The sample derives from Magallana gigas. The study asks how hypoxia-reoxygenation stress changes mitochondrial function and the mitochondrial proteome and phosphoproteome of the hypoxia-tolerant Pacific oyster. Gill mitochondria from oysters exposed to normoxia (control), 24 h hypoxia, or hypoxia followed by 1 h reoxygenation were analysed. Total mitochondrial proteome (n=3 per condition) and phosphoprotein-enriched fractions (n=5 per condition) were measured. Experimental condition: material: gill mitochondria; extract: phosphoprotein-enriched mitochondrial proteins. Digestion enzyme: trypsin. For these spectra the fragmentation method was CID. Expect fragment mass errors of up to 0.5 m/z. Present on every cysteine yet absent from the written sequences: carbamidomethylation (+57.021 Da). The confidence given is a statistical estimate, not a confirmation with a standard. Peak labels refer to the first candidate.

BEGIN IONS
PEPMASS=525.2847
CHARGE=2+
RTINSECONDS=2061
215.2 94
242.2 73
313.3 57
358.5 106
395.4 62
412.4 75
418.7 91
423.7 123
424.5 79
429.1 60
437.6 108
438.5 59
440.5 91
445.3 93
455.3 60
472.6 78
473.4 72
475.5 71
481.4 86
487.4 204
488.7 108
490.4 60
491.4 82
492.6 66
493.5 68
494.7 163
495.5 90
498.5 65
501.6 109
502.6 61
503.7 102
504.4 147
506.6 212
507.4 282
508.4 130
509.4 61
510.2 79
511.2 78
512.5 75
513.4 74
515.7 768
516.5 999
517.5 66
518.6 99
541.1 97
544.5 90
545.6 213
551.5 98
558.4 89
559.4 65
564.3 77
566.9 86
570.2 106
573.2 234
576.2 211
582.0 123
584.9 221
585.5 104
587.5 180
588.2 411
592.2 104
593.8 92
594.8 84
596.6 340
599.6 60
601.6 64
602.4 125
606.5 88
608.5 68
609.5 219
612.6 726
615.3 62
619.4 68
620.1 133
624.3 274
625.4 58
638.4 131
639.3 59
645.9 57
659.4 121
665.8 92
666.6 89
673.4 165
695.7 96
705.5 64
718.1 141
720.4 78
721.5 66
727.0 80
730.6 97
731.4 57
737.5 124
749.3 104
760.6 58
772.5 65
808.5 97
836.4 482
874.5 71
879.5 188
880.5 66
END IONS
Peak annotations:
- y4, 510.2
- y5, 638.4
- y6, 737.5
- y7, 808.5
- y8, 879.5
- b3, 242.2
- b4, 313.3
- b5, 412.4
- y6-17, 720.4
- precursor-18(2+), 516.5
- y5 M+1, 639.3
- y8 M+1, 880.5
Best match: VAAAVQEYAK - 0.90
Modifications: none
Elemental formula: C47H76N12O15
Intensity explained: 15%
Bonds covered: 5 of 9
Observed mass: 1048.555 Da